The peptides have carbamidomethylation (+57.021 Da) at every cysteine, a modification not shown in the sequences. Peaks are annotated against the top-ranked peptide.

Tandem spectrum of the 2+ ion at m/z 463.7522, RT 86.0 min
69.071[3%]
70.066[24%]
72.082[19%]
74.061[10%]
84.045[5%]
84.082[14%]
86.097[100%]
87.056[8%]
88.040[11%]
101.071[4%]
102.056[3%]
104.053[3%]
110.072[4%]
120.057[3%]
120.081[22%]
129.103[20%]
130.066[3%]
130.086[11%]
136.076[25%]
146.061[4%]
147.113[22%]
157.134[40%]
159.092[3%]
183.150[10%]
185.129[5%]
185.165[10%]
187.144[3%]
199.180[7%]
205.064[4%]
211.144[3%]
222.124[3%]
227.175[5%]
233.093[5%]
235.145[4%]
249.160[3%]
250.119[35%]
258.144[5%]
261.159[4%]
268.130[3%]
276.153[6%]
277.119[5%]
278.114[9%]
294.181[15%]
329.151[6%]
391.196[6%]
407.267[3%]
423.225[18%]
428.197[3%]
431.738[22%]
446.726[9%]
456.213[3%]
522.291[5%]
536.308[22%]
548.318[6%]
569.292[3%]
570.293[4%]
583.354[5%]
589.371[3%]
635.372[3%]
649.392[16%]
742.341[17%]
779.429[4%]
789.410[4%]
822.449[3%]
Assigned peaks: 147.113 y1 +K; 276.153 y2 +E; 423.225 y3 +F; 536.308 y4 +L; 649.392 y5 +I; 278.114 b2 +NY; 391.196 b3 +I; 129.103 y1-H2O; 130.086 y1-NH3; 258.144 y2-H2O; 87.056 a1; 250.119 a2; 199.180 IL-CO internal; 227.175 IL internal; 261.159 LF internal; 277.119 FE internal; 84.045 Imm-E-H2O; 84.082 Imm-K-NH3; 86.097 Imm-L/I; 102.056 Imm-E; 120.081 Imm-F; 136.076 Imm-Y
Rank 1: NYILFEK
ID confidence: secure
Molecular formula: C45H67N9O12
Monoisotopic mass: 925.4909 Da
Precursor error: -1.2 ppm
Matched intensity: 55%
Bonds covered: 5 of 6
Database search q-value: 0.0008
From protein: Nonsense-mediated mRNA decay factor EBS1 (EBS1, Q03466)
Position in protein: 101-107
Protein's organism: Saccharomyces cerevisiae
Order not fixed by the main ion series: N1-Y2

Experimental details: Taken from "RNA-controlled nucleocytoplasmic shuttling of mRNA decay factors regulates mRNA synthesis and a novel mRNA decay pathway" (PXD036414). Organism: Saccharomyces cerevisiae. The sample: treatment: anti-FLAG pull-down (bait Xrn1-FLAG); extract: SDS-PAGE in-gel tryptic digest. Cleavage enzyme: trypsin. Fragmentation was carried out by HCD, with Q Exactive as the instrument.